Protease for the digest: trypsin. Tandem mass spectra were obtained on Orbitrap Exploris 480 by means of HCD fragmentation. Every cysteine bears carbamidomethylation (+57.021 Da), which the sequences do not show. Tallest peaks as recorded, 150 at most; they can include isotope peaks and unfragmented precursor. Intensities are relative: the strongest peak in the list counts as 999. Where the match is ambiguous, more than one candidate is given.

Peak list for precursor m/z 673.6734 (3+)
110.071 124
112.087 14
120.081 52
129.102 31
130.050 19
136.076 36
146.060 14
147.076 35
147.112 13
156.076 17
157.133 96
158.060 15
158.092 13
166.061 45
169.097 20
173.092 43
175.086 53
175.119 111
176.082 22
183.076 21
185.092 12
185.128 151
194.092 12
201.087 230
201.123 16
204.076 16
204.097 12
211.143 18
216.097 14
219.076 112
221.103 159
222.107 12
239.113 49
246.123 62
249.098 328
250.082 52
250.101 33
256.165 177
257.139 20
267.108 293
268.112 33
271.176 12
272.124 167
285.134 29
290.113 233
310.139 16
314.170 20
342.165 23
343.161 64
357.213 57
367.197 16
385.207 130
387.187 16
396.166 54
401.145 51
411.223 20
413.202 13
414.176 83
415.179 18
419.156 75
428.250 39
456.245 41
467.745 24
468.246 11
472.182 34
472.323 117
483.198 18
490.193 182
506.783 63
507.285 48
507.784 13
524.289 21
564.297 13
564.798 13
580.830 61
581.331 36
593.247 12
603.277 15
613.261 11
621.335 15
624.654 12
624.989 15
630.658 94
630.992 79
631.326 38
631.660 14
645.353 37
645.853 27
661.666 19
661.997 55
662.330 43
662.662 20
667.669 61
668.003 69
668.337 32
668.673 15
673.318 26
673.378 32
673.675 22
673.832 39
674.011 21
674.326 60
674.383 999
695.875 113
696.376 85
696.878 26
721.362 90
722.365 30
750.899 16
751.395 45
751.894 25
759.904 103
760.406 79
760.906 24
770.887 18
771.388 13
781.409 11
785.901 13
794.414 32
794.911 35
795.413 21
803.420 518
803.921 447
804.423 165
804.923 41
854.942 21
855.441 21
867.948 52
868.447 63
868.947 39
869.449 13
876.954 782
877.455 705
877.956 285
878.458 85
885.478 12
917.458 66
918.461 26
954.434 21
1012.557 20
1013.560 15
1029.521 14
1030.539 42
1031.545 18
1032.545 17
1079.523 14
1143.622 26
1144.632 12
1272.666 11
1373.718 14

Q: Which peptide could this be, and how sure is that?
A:
  EHFSQTELLGRPYGTQR	0.99

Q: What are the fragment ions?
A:
110.071 → immonium H
112.087 → immonium R-NH3
120.081 → immonium F
136.076 → immonium Y
158.092 → y1-NH3
175.119 → y1
216.097 → int(SQ)
239.113 → a2
249.098 → b2-H2O
250.101 → b2-H2O M+1
257.139 → int(HF-CO)
267.108 → b2
268.112 → b2 M+1
285.134 → int(HF)
396.166 → b3-H2O
414.176 → b3
415.179 → b3 M+1
467.745 → y8 2+
468.246 → y8 2+ M+1
483.198 → b4-H2O
524.289 → y9 2+
580.830 → y10 2+
581.331 → y10 2+ M+1
630.658 → y16 3+
630.992 → y16 3+ M+1
631.326 → y16 3+ M+2
631.660 → y16 3+ M+3
645.353 → y11 2+
645.853 → y11 2+ M+1
667.669 → precursor-H2O 3+
668.003 → precursor-H2O 3+ M+1
668.337 → precursor-H2O 3+ M+2
668.673 → precursor-H2O 3+ M+3
673.675 → precursor 3+
674.011 → precursor 3+ M+1
695.875 → y12 2+
696.376 → y12 2+ M+1
696.878 → y12 2+ M+2
721.362 → y6
722.365 → y6 M+1
750.899 → y13-H2O 2+
751.395 → y13-NH3 2+
751.894 → y13-NH3 2+ M+1
759.904 → y13 2+
760.406 → y13 2+ M+1
760.906 → y13 2+ M+2
770.887 → b13-H2O 2+
771.388 → b13-H2O 2+ M+1
794.414 → y14-H2O 2+
794.911 → y14-NH3 2+
795.413 → y14-NH3 2+ M+1
803.420 → y14 2+
803.921 → y14 2+ M+1
804.423 → y14 2+ M+2
804.923 → y14 2+ M+3
867.948 → y15-H2O 2+
868.447 → y15-NH3 2+
868.947 → y15-NH3 2+ M+1
869.449 → y15-NH3 2+ M+2
876.954 → y15 2+
877.455 → y15 2+ M+1
877.956 → y15 2+ M+2
878.458 → y15 2+ M+3
917.458 → y8-NH3
918.461 → y8-NH3 M+1
954.434 → b8-H2O
1030.539 → y9-NH3
1031.545 → y9-NH3 M+1
1032.545 → y9-NH3 M+2
1143.622 → y10-NH3
1144.632 → y10-NH3 M+1
1272.666 → y11-NH3
1373.718 → y12-NH3